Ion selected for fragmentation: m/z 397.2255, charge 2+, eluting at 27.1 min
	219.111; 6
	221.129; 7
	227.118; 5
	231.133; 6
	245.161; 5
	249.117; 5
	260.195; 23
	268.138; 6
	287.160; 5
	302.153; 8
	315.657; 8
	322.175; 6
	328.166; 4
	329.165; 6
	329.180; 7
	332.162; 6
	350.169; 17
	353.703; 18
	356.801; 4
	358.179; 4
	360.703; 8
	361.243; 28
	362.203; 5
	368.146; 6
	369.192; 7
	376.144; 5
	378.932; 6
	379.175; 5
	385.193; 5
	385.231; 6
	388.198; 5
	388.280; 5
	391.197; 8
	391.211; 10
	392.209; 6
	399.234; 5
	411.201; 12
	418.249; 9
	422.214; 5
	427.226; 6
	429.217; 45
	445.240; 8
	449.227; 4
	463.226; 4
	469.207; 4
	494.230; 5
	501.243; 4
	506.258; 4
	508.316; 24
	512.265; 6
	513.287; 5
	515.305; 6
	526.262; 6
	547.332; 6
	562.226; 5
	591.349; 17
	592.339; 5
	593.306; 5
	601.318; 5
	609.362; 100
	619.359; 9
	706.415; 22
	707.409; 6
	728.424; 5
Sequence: SPTFTIK (99%)
PTMs: none; Chemical formula: C37H60N8O11; Theoretical neutral mass: 792.4382 Da; Precursor error: -2.1 ppm; Bonds covered: 5 of 6; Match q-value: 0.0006; Taxon: Caulobacter vibrioides; Order taken from the database: I6-K7
Peak annotations: 260.195 -> y2, 332.162 -> internal TFT-H2O, 350.169 -> internal TFT, 361.243 -> y3, 508.316 -> y4, 591.349 -> y5-H2O, 592.339 -> y5-NH3, 609.362 -> y5, 706.415 -> y6

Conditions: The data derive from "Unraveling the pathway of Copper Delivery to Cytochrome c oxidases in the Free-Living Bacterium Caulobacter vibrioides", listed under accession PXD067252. Taxon: Caulobacter vibrioides NA1000. The sample: strain: NA1000; material: whole cells. Protease used: trypsin. The instrument was timsTOF Pro.